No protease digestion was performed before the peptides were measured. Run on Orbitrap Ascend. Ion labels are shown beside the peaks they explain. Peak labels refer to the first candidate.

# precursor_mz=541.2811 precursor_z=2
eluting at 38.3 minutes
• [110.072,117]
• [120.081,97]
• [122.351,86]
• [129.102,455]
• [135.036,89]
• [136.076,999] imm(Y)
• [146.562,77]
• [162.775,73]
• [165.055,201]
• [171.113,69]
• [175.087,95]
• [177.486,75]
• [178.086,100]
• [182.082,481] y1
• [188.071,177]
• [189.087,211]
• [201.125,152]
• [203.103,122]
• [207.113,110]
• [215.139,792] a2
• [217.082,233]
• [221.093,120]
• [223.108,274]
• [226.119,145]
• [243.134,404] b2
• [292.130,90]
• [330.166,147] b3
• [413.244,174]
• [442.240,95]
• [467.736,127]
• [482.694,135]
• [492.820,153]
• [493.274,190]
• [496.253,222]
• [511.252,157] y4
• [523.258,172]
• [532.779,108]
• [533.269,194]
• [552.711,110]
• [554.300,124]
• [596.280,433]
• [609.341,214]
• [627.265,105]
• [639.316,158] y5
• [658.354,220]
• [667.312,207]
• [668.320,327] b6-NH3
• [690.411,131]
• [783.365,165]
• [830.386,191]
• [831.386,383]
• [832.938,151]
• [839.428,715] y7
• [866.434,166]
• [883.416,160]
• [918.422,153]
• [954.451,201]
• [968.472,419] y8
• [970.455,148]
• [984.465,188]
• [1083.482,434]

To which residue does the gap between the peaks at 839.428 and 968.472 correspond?
The spacing comes out at 129.044. That corresponds to glutamate (E), residue mass 129.043.

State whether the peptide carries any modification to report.
No, none.

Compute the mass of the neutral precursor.
From (m/z − 1.00728) × 2 we get 1080.548 Da.

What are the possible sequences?
IESLQNKSY, 99%

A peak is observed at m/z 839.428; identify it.
Ion: y7. m/z: 839.428. Corresponds to the last 7 residues (SLQNKSY), charge 1+.

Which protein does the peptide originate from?
Serine/threonine-protein kinase SIK2 (SIK2, Q9H0K1), residues 315 to 323.

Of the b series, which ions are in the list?
b2 and b3.